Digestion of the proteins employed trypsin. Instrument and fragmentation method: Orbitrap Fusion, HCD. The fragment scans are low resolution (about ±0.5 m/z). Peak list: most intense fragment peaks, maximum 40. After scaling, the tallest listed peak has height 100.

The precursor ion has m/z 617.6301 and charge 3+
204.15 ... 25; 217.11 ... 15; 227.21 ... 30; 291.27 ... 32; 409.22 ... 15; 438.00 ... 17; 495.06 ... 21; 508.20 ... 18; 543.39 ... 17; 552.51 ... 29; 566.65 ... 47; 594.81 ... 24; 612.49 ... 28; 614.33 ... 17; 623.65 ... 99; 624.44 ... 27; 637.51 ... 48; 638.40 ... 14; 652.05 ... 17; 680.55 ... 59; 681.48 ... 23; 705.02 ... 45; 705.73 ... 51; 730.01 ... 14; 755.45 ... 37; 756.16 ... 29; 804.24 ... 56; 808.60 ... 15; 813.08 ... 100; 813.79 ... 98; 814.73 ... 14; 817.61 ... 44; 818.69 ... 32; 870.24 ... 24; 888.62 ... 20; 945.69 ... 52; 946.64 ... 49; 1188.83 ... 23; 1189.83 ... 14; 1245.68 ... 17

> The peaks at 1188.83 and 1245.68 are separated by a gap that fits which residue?
The spacing comes out at 56.85. That corresponds to glycine (G), residue mass 57.02.

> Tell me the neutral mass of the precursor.
The value is 1849.868 Da, the product of (m/z − 1.00728) and 3.

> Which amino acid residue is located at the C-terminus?
Lysine, i.e. K.

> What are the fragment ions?
  204.15 y2
  291.27 y3
  680.55 y8
  817.61 y9
  409.22 y9(2+)
  888.62 y10
  945.69 y11
  1188.83 y13
  594.81 y13(2+)
  1245.68 y14
  705.02 y15(2+)
  755.45 y16(2+)
  813.08 y17(2+)
  227.21 b2
  566.65 y12(2+) or y6
  623.65 y7 or y14(2+)
  681.48 y8+i
  1189.83 y13+i

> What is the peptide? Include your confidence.
  IIDTYGGWGAHGGGAFSGK | very strong, 99%